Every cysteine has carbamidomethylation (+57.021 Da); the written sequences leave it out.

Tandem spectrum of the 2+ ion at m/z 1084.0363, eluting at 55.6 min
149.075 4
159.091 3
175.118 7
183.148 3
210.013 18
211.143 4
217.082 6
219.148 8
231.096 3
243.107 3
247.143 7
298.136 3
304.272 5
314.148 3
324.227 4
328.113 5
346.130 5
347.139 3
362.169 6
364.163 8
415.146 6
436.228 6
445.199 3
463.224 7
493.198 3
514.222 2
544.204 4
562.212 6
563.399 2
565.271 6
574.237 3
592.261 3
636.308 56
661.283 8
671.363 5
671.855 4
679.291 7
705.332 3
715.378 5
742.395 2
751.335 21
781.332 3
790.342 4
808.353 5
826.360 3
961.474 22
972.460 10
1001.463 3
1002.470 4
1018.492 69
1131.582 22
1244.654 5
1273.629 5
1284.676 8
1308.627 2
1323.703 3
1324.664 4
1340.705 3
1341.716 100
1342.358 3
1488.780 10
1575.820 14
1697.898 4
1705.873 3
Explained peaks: y_1 +R = 175.118; y_3 +NF = 436.228; y_4 +E = 565.271; y_5 +A = 636.308; y_6 +N[+0.9840] = 751.335; y_8 +PI = 961.474; y_9 +G = 1018.492; y_10 +L = 1131.582; y_11 +L = 1244.654; y_12 +P = 1341.716; y_12++ = 671.363; y_13 +F = 1488.780; y_14 +S = 1575.820; b_2 +FV = 247.143; b_3 +D = 362.169; b_4 +T = 463.224; b_5 +E = 592.261; b_6 +S = 679.291; b_7 +F = 826.360; y_9-NH3 = 1001.463; y_12-H2O = 1323.703; b_6-H2O = 661.283; b_7-H2O = 808.353; a_2 = 219.148; int. PL-CO = 183.148; int. PL = 211.143; int. DT = 217.082; int. TE = 231.096; int. PLL = 324.227; y_9-NH3 M+1 = 1002.470
Proposed peptide: FVDTESFPLLGPIN[+0.9840]AENFR - 99%
Calculated monoisotopic mass: 2166.0633 Da
Mass error: -2.4 ppm
Bonds covered: 15 of 18
Protein match: Protein disulfide-isomerase (TGGT1_211680, A0A125YQI9)
Position in protein: 218-236
Order not fixed by the main ion series: F1-V2, P12-I13, N17-F18

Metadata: The sample analysed here came from Toxoplasma gondii GT1. Conditions of this sample: material: tachyzoites. Enzymatic digestion was performed using trypsin. The peptides were measured on Q Exactive.